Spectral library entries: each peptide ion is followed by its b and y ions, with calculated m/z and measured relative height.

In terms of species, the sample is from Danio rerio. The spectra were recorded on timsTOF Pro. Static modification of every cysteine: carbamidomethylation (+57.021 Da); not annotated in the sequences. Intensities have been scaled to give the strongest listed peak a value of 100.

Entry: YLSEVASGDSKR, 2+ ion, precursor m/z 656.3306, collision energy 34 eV
277.1547 8 b2
303.2139 3 y2
364.1867 23 b3
390.2459 24 y3
493.2293 19 b4
505.2729 6 y4
562.2944 31 y5
592.2977 11 b5
649.3264 47 y6
663.3348 5 b6
720.3635 100 y7
750.3668 9 b7
807.3883 6 b8
819.4319 42 y8
948.4745 4 y9
1035.5065 50 y10
1148.5906 1 y11

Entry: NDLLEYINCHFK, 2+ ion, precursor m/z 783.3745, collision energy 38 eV
230.0771 23 b2
343.1612 28 b3
431.2401 36 y3
456.2453 36 b4
585.2878 12 b5
591.2708 34 y4
705.3137 100 y5
748.3512 27 b6
818.3978 13 y6
981.4611 10 y7
1110.5037 50 y8
1223.5878 21 y9
1336.6719 24 y10

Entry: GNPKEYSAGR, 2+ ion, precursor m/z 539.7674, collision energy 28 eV
269.1244 9 b3
303.1775 19 y3
390.2096 21 y4
397.2194 24 b4
526.2620 20 b5
553.2729 52 y5
682.3155 100 y6
689.3253 21 b6
810.4105 20 y7
847.3945 4 b8
904.4159 13 b9
907.4632 13 y8

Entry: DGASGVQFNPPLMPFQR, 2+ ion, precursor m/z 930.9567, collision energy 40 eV
244.0928 22 b3
303.1775 27 y2
331.1248 10 b4
388.1463 19 b5
450.2459 23 y3
487.2147 20 b6
547.2987 38 y4
615.2733 27 b7
678.3392 37 y5
762.3417 46 b8
791.4233 26 y6
876.3846 73 b9
888.4760 5 y7
973.4374 15 b10
985.5288 100 y8
1099.5717 23 y9
1183.5742 6 b12
1246.6401 9 y10
1314.6147 7 b13
1374.6987 13 y11
1411.6675 5 b14

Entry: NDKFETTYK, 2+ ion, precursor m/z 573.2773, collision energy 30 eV
230.0771 78 b2
310.1761 100 y2
358.1721 16 b3
411.2238 48 y3
505.2405 66 b4
512.2715 90 y4
634.2831 83 b5
641.3141 60 y5
735.3308 81 b6
788.3825 86 y6
836.3785 36 b7
916.4775 34 y7
999.4418 17 b8
1031.5044 67 y8

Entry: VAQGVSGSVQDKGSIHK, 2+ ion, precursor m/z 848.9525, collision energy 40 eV
284.1717 32 y2
299.1714 48 b3
356.1928 100 b4
397.2558 43 y3
455.2613 24 b5
484.2878 10 y4
541.3093 35 y5
542.2933 21 b6
599.3148 31 b7
669.4042 63 y6
686.3468 25 b8
784.4312 33 y7
785.4152 31 b9
912.4897 35 y8
913.4738 33 b10
1011.5582 25 y9
1028.5007 40 b11
1098.5902 8 y10
1155.6117 15 y11
1156.5957 7 b12
1242.6437 47 y12
1341.7122 16 y13
1398.7335 7 y14

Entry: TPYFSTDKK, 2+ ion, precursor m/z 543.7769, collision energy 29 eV
275.2078 42 y2
362.1711 32 b3
390.2347 41 y3
491.2824 16 y4
509.2395 10 b4
578.3144 100 y5
596.2715 31 b5
725.3828 38 y6
812.3461 18 b7
888.4462 26 y7
940.4411 8 b8
985.4989 21 y8